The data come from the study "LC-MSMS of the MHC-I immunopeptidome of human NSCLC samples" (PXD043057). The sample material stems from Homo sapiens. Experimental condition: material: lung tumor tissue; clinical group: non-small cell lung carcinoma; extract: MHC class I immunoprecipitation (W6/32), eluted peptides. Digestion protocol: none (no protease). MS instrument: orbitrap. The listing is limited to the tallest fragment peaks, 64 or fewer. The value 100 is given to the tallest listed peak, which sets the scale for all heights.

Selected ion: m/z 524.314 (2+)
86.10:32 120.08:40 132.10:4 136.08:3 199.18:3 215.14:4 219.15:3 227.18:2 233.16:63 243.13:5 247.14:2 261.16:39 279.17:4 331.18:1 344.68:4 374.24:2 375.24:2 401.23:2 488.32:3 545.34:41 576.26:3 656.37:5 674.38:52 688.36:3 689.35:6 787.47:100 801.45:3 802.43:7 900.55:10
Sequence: FLLEGIRSL
Chance of being right: 99%
PTMs: none
Calculated monoisotopic mass: 1046.6124 Da
Matched intensity: 91%
Protein's organism: Homo sapiens
Neutral mass: 1046.613 Da
Ions assigned: {"y7": 787.47, "a2": 233.16, "y6": 674.38, "y5": 545.34, "immonium F": 120.08, "b2": 261.16, "immonium L/I": 86.10, "y8": 900.55, "y6-H2O": 656.37, "internal LE": 243.13, "y1": 132.10, "internal LE-CO": 215.14, "internal LL-CO": 199.18, "y4": 488.32, "y3": 375.24, "internal LL": 227.18, "b3": 374.24}